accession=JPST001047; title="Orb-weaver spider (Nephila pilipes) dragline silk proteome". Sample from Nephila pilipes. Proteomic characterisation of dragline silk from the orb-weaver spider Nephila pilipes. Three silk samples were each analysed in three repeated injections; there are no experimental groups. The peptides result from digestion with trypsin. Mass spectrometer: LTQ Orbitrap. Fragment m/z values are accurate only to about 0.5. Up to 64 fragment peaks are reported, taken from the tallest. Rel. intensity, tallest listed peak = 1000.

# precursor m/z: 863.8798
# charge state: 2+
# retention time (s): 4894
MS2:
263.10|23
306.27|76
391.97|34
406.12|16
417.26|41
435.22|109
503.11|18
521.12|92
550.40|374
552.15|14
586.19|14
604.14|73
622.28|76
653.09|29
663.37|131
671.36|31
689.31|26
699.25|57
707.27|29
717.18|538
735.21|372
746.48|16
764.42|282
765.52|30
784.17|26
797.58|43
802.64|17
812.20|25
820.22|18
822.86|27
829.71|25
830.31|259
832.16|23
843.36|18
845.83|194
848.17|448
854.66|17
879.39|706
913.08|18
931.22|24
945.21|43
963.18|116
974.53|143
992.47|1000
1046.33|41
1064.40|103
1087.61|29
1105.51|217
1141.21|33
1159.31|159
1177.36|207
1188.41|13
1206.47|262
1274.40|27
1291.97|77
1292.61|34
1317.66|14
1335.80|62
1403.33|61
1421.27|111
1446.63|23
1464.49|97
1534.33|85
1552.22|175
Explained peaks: 306.27 y2 +MR | 435.22 y3 +E | 550.40 y4 +D | 663.37 y5 +L | 764.42 y6 +T | 879.39 y7 +D | 992.47 y8 +L | 1105.51 y9 +I | 1206.47 y10 +T | 1335.80 y11 +E | 1464.49 y12 +E | 263.10 b2 +DM(+15.99) | 391.97 b3 +E | 521.12 b4 +E | 622.28 b5 +T | 735.21 b6 +I | 848.17 b7 +L | 963.18 b8 +D | 1064.40 b9 +T | 1177.36 b10 +L | 1292.61 b11 +D | 1421.27 b12 +E | 417.26 y3-H2O | 974.53 y8-H2O | 1087.61 y9-H2O | 1317.66 y11-H2O | 1446.63 y12-H2O | 503.11 b4-H2O | 604.14 b5-H2O | 717.18 b6-H2O | 830.31 b7-H2O | 945.21 b8-H2O | 1046.33 b9-H2O | 1159.31 b10-H2O | 1274.40 b11-H2O | 707.27 a6 | 765.52 y6 isotope
Leading candidate: DM(+15.99)EETILDTLDEMR
Est. probability: 99%
Modified residues: oxidation on M2
Cleavages seen: 11 of 13
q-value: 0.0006
Taxon: Nephila pilipes
Measured neutral mass: 1725.745 Da
Order not fixed by the main ion series: D1-M2, M13-R14